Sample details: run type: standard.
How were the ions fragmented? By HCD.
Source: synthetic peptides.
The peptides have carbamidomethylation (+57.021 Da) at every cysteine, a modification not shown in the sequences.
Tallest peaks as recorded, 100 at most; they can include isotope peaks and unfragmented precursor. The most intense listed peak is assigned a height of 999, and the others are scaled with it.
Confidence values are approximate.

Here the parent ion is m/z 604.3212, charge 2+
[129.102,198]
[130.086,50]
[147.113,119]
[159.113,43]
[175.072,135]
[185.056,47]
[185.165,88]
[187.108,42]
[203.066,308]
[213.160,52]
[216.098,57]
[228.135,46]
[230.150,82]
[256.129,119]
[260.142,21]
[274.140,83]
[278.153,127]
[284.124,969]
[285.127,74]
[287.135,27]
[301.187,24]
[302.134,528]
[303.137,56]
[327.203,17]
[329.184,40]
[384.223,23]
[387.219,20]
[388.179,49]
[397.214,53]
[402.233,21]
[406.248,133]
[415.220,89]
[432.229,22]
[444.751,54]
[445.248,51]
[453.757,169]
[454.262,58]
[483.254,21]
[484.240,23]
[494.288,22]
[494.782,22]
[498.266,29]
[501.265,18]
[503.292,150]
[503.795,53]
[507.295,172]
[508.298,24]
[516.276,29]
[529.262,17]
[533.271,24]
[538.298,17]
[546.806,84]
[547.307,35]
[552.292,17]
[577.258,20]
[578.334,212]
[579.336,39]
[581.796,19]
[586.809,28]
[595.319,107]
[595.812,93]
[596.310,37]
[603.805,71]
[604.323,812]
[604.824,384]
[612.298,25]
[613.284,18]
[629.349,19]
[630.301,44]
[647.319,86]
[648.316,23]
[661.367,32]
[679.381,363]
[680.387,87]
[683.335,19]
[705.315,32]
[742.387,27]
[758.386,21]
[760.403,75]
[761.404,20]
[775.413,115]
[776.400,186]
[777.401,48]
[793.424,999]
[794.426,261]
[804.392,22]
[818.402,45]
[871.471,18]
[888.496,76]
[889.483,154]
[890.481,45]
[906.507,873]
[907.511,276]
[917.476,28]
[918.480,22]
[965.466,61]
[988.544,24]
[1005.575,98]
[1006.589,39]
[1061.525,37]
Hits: {"DSVLNTATKMK": 0.99}
Mods: none
Formula: C50H90N14O18S
Calculated mass: 1206.6278 Da
Bonds covered: 10 of 10
Neutral mass: 1206.628 Da
Stretches of unproven order: none
Ion assignments: 129.102: y1-H2O+, 130.086: y1-NH3+, 147.113: y1+, 159.113: internal-SV-CO, 175.072: a2+, 185.056: b2-H2O+, 185.165: internal-VL-CO, 187.108: internal-SV, 203.066: b2+, 213.160: internal-VL, 216.098: internal-NT, 228.135: internal-LN, 230.150: internal-TK, 260.142: y2-H2O+, 274.140: a3+, 278.153: y2+, 284.124: b3-H2O+, 285.127: b3-H2O+ isotope, 287.135: internal-NTA, 301.187: internal-ATK, 302.134: b3+, 303.137: b3+ isotope, 327.203: internal-VLN, 329.184: internal-LNT, 397.214: y7++, 402.233: internal-TATK, 406.248: y3+, 415.220: b4+, 432.229: internal-ATKM, 444.751: y8-H2O++, 453.757: y8++, 454.262: y8++ isotope, 494.288: y9-H2O++, 494.782: y9-NH3++, 501.265: a5+, 503.292: y9++, 503.795: y9++ isotope, 507.295: y4+, 508.298: y4+ isotope, 529.262: b5+, 538.298: y10-NH3++, 546.806: y10++, 547.307: y10++ isotope, 578.334: y5+, 579.336: y5+ isotope, 595.319: parent-H2O++, 595.812: parent-NH3++, 596.310: parent-NH3++ isotope, 604.323: parent++, 604.824: parent++ isotope, 612.298: b6-H2O+, 613.284: b6-NH3+, 661.367: y6-H2O+, 679.381: y6+, 680.387: y6+ isotope, 683.335: b7-H2O+, 775.413: y7-H2O+, 776.400: y7-NH3+, 777.401: y7-NH3+ isotope, 793.424: y7+, 794.426: y7+ isotope, 888.496: y8-H2O+, 889.483: y8-NH3+, 890.481: y8-NH3+ isotope, 906.507: y8+, 907.511: y8+ isotope, 988.544: y9-NH3+, 1005.575: y9+, 1061.525: b10+